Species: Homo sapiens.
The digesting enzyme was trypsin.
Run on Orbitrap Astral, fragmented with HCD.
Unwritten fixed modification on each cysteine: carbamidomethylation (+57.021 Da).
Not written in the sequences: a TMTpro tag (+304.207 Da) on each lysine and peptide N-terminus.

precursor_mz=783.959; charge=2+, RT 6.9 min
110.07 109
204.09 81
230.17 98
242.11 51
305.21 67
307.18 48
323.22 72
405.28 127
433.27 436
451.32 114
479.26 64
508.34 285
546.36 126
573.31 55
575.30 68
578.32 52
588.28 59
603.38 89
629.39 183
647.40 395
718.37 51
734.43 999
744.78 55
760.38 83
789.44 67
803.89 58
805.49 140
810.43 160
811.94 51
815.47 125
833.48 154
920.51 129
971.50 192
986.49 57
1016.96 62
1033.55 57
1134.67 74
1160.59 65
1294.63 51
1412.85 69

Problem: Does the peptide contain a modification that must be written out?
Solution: Modifications to report: none.

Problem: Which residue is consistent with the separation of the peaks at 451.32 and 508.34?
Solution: The gap equals 57.02 and corresponds to glycine (G), which has a residue mass of 57.02.

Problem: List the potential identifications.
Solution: QLTWPEGK, very strong

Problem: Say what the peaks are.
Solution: 305.21 = intact tag, 405.28 = a1, 433.27 = b1, 451.32 = y1, 508.34 = y2, 546.36 = b2, 629.39 = b3-H2O, 647.40 = b3, 734.43 = y4, 805.49 = a4, 815.47 = b4-H2O, 833.48 = b4, 920.51 = y5

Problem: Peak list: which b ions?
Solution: b1, b2, b3 and b4.

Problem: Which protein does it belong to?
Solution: Dol-P-Man:Man(7)GlcNAc(2)-PP-Dol alpha-1,6-mannosyltransferase (ALG12, Q9BV10), residues 234 to 241.

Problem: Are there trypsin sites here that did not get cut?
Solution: Count: 0.

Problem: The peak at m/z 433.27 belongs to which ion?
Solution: Assignment for m/z 433.27: b1, i.e. the first residue (Q), charge 1+.